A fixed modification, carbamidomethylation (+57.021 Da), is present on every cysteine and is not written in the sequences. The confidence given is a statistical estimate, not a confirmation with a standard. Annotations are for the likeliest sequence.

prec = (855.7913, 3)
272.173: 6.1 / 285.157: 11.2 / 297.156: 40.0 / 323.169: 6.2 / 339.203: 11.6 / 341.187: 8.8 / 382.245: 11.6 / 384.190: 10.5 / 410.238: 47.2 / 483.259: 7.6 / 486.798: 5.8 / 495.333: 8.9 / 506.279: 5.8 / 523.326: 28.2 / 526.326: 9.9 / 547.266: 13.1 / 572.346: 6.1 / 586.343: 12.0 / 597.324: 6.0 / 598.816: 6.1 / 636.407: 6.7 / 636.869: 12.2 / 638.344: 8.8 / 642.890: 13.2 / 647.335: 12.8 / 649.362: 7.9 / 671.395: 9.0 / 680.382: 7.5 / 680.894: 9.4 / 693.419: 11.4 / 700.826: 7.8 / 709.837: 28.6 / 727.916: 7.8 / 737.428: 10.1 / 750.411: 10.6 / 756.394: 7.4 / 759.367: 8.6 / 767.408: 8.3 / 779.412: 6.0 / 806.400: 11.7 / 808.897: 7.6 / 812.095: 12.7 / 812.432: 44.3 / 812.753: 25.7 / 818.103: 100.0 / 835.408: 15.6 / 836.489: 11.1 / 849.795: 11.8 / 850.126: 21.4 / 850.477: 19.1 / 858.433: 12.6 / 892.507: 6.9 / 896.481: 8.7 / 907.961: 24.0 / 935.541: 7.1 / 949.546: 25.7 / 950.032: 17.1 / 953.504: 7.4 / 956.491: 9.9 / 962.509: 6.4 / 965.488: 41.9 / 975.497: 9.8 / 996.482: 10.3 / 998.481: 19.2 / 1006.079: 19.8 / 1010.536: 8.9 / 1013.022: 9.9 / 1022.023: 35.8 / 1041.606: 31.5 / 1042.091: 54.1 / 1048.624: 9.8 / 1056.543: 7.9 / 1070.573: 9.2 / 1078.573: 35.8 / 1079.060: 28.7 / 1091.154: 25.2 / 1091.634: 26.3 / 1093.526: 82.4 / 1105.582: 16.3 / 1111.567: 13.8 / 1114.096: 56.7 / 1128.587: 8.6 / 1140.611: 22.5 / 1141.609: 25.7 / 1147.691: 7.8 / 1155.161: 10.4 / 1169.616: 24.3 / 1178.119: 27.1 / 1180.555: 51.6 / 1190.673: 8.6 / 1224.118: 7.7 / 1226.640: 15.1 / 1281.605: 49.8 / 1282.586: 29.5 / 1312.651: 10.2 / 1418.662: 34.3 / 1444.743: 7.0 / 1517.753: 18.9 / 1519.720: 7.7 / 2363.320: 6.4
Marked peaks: 297.156 (int. PQA), 339.203 (b3), 382.245 (a4), 410.238 (b4), 495.333 (a5), 523.326 (b5), 547.266 (y9^2+), 636.407 (b6), 642.890 (b12^2+), 693.419 (b13^2+), 700.826 (y12-18^2+), 709.837 (y12^2+), 727.916 (b14-18^2+), 759.367 (y13^2+), 779.412 (y6), 808.897 (y14^2+), 818.103 (y22^3+), 849.795 (p-18^3+), 850.126 (p-17^3+), 858.433 (y15^2+), 907.961 (y16^2+), 956.491 (y17-18^2+), 965.488 (y17^2+), 975.497 (b18^2+), 996.482 (y8), 1013.022 (y18-18^2+), 1022.023 (y18^2+), 1048.624 (b10), 1078.573 (y19^2+), 1093.526 (y9), 1105.582 (y20-17^2+), 1114.096 (y20^2+), 1147.691 (b11), 1169.616 (y21-17^2+), 1178.119 (y21^2+), 1180.555 (y10), 1226.640 (y22^2+), 1281.605 (y11), 1418.662 (y12), 1517.753 (y13)
Leading candidate: IPQALLDVVVVHTSPGCYAALWR
Assignment confidence: 0.99
Chemical formula: C118H185N31O31S
Matched intensity: 54%
Cleavages seen: 17 of 22
Protein: Rieske 2Fe-2S domain-containing protein (HNV28_18285, A0A7Y4MT66)
Species: Myxococcus xanthus
Stretches of unproven order: G16-C17, A19-R23
Probable second peptide in the scan: NAVVNVLGENLAYVIYTSGSTGTPK (3+, m/z 856.45): 285.157 (b3), 647.335 (y7), 896.481 (b9), 998.481 (y10), 1111.567 (y11)

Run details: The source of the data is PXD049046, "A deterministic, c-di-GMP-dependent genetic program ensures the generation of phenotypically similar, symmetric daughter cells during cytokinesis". The sample material stems from Myxococcus xanthus. Sample conditions: material: cells; treatment: biotin 100 µM and cephalexin 35 µg/ml; time: 4 h; medium: 1% CTT liquid medium; extract: streptavidin enrichment of biotinylated proteins, on-bead tryptic digest. The protease here was trypsin. Which instrument and fragmentation? Orbitrap Exploris 480 and HCD.